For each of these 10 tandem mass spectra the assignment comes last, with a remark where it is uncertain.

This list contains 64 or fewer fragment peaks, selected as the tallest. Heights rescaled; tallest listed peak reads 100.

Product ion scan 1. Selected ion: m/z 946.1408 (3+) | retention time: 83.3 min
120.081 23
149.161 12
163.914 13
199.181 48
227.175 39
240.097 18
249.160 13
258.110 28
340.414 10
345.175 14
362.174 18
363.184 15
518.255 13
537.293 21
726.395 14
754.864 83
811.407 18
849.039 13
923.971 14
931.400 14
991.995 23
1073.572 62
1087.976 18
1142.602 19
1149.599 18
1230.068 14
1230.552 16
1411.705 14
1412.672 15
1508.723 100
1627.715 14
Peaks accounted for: none
Proposed peptide: not identified
Observed mass: 2835.401 Da

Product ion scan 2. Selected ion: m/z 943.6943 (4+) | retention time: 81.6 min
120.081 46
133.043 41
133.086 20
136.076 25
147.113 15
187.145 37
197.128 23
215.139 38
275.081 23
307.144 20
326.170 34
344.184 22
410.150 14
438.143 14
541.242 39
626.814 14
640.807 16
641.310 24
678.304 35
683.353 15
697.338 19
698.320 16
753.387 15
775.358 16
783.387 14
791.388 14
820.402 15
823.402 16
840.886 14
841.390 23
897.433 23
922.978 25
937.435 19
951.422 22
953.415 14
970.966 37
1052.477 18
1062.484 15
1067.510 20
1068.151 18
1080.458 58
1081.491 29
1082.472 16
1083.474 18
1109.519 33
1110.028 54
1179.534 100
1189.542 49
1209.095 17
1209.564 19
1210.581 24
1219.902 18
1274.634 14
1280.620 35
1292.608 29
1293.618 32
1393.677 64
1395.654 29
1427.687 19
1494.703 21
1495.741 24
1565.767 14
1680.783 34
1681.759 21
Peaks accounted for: none
Proposed peptide: no reliable match
Observed mass: 3770.748 Da

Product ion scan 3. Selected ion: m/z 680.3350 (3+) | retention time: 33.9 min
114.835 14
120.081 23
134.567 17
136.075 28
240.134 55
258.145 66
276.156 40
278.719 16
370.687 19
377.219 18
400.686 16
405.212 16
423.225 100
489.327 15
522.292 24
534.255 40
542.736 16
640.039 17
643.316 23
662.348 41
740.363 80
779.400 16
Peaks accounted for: none
Proposed peptide: unknown
Observed mass: 2037.983 Da

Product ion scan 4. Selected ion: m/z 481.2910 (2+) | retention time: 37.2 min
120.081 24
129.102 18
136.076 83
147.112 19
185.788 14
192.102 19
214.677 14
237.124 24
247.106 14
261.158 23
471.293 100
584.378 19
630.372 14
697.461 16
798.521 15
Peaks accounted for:
y4: 471.293
imm Y: 136.076
a2: 237.124
y2: 261.158
y5: 584.378
y1: 147.112
y1-H2O: 129.102
y6: 697.461
y7: 798.521
b2-H2O: 247.106
Proposed peptide: YTIIPLNK (very likely)
Modified residues: none | Chemical formula: C46H76N10O12 | Precursor error: +3.1 ppm | Matched intensity: 80% | Bonds covered: 6 of 7 | Observed mass: 960.567 Da

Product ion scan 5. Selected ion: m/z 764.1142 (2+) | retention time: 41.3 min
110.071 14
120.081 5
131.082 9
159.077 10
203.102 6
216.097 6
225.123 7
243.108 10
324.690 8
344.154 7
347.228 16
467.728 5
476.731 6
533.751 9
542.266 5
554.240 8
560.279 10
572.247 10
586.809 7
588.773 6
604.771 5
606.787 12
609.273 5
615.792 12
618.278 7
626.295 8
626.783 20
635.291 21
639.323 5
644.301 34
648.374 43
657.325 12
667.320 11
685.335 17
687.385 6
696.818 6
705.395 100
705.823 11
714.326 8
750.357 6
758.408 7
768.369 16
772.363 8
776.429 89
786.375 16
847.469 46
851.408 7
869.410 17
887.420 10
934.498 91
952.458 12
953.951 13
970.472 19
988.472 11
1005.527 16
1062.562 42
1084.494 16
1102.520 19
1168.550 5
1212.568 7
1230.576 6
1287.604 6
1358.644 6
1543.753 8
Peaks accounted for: none
Proposed peptide: no peptide assigned
Observed mass: 1526.214 Da

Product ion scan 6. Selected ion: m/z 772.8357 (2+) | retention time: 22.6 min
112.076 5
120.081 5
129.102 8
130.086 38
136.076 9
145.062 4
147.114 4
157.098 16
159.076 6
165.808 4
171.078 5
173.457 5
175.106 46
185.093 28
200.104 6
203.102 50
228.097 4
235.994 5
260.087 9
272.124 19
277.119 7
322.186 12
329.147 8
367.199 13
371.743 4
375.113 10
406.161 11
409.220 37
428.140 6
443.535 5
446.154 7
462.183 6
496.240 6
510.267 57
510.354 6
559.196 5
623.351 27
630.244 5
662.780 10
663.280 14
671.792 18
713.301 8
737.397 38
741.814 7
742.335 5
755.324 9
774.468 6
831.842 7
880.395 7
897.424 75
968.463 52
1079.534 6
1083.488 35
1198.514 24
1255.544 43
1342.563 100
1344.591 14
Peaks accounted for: none
Proposed peptide: unidentified
Observed mass: 1543.657 Da

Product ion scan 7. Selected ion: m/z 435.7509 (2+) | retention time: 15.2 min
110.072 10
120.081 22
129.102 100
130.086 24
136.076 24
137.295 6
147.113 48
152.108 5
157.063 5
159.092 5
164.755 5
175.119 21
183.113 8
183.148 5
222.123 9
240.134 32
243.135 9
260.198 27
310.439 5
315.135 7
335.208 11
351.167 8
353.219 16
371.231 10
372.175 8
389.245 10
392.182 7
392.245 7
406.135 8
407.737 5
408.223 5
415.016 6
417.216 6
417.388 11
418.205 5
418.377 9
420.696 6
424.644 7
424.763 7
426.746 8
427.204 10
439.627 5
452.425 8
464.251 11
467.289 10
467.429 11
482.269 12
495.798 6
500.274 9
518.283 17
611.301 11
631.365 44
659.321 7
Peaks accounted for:
y1-H2O: 129.102
y1: 147.113
y5: 631.365
b2: 240.134
y2: 260.198
y1-NH3: 130.086
y4: 518.283
b3: 353.219
b4: 482.269
b5: 611.301
b4-H2O: 464.251
b3-H2O: 335.208
y3: 389.245
y3-H2O: 371.231
b2-H2O: 222.123
internal-LE: 243.135
y4-H2O: 500.274
prec-H2O++: 426.746
internal-LEE: 372.175
Proposed peptide: [-17.0265]-QKLEEIK (likely) / [-17.0265]-QKLEELK (long shot) / [-17.0265]-QKIEELK (long shot)
The sequence fits with Ile and with Leu.
Observed mass: 869.487 Da

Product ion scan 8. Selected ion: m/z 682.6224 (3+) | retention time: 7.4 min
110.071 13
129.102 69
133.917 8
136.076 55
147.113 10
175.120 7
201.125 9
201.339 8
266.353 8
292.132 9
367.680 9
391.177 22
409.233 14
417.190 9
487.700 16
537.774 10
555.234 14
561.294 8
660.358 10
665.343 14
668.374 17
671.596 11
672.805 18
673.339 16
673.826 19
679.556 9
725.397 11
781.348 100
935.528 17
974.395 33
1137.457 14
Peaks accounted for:
y6: 781.348
imm Y: 136.076
b9: 974.395
y6++: 391.177
b9++: 487.700
y3: 409.233
b10: 1137.457
imm H: 110.071
internal-YQ: 292.132
y1: 175.120
Proposed peptide: DGSSNHVYNYQPC[+57.0215]DHPR (likely)
Observed mass: 2044.845 Da

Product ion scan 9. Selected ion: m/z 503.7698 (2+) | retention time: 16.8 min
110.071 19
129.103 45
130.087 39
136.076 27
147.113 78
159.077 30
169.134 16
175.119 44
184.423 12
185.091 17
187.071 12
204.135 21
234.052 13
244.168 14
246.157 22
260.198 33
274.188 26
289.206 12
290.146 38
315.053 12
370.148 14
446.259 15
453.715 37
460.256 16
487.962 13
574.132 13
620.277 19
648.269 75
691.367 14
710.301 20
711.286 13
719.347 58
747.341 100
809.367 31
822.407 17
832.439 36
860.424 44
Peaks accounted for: none
Proposed peptide: unknown
Observed mass: 1005.525 Da

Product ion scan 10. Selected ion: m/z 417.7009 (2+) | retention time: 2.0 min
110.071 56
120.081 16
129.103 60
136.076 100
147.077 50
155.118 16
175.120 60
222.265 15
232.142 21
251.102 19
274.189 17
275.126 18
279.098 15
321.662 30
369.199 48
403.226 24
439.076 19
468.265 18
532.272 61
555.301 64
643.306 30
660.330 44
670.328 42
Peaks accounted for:
y4: 532.272
y1: 175.120
a2: 147.077
y5: 660.330
y5-NH3: 643.306
y5-H2O++: 321.662
y3: 403.226
y2: 274.189
Proposed peptide: SSQEEVR (very likely)
Modified residues: none | Chemical formula: C32H55N11O15 | Precursor error: -0.8 ppm | Matched intensity: 38% | Bonds covered: 5 of 6 | Observed mass: 833.387 Da

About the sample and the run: Biological source: Homo sapiens. Conditions of this sample: material: cell lysate affinity pull-down. Protein digestion was performed with trypsin. MS instrument: Q Exactive Plus | fragmentation: HCD.